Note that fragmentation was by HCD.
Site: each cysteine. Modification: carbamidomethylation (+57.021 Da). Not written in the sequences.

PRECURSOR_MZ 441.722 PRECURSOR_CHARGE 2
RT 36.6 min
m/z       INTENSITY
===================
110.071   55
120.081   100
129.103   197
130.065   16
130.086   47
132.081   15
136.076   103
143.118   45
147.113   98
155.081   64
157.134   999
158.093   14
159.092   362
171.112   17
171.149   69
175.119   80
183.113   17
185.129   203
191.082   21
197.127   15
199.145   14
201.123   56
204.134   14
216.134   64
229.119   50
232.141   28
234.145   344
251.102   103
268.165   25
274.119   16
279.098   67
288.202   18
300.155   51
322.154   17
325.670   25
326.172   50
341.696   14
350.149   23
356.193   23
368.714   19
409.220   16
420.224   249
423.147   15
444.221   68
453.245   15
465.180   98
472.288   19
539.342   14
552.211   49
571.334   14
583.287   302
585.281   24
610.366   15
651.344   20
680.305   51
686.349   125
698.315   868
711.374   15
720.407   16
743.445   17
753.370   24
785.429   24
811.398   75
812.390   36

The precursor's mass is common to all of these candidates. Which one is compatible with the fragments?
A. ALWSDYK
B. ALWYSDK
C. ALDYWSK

Selected: C, ALDYWSK. Counting the matched b and y ions gives 4 for A, 4 for B and 8 for C.

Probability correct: 99%
Assigned peaks:
| m/z | ion |
|---|---|
| 129.10 | y1-H2O |
| 130.09 | y1-NH3 |
| 136.08 | imm(Y) |
| 147.11 | y1 |
| 157.13 | a2 |
| 159.09 | imm(W) |
| 185.13 | b2 |
| 201.12 | internal LD-CO |
| 216.13 | y2-H2O |
| 229.12 | internal LD |
| 234.15 | y2 |
| 251.10 | internal DY-CO |
| 274.12 | internal WS |
| 279.10 | internal DY |
| 300.16 | b3 |
| 322.15 | internal YW-CO |
| 350.15 | internal YW |
| 420.22 | y3 |
| 465.18 | internal DYW |
| 552.21 | internal DYWS |
| 583.29 | y4 |
| 680.31 | y5-H2O |
| 698.32 | y5 |
| 811.40 | y6 |